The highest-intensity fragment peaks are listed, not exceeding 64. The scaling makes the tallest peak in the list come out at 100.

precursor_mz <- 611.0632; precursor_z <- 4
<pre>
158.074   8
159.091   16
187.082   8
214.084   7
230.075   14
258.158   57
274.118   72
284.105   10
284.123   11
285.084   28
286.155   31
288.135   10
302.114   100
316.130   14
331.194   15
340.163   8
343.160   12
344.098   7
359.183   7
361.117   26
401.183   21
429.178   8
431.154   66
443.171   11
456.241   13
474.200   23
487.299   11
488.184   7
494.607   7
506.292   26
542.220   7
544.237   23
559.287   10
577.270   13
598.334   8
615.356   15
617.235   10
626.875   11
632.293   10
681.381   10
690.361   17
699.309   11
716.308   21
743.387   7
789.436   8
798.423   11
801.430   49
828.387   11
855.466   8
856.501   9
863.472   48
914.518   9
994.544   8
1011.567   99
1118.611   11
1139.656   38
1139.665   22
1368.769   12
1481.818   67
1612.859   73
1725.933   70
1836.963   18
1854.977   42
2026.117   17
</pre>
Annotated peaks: 331.194 y3; 487.299 y4; 615.356 y5; 801.430 y6; 914.518 y7; 1011.567 y8; 506.292 y8^2+; 1139.665 y9; 626.875 y10^2+; 1481.818 y12; 494.607 y12^3+; 1612.859 y13; 1725.933 y14; 863.472 y14^2+; 1854.977 y15; 286.155 b2; 401.183 b3; 716.308 b5; 598.334 y5-17; 994.544 y8-17; 798.423 y13-17^2+; 1836.963 y15-18; 258.158 a2; 230.075 internal ND; 274.118 internal WD-28; 288.135 internal WE-28; 302.114 internal WD; 316.130 internal WE; 343.160 internal NDI; 361.117 internal MND; 431.154 internal DWE; 474.200 internal LMND; 544.237 internal DWEL; 617.235 internal WDWE; 681.381 internal PIWQR; 159.091 imm. W
Match: VWDWELMNDIKPIWQRPSK
Confidence: 0.99
Mods: none
Elemental formula: C114H169N29O29S
Theoretical neutral mass: 2440.2362 Da
Mass error: -5.1 ppm
Intensity explained: 78%
Protein match: Endoplasmin (Hsp90b1, Q66HD0)
Position in protein: 330-348
Precursor neutral mass: 2440.224 Da
Specificity: one end was not made by the enzyme
Stretches of unproven order: V1-W2, N8-D9, P17-K19

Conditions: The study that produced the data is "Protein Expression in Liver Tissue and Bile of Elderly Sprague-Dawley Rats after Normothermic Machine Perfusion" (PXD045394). Taxonomy: Rattus norvegicus. Experimental condition: strain: Sprague-Dawley; material: liver tissue. Digested with trypsin. Spectrometer: impact II.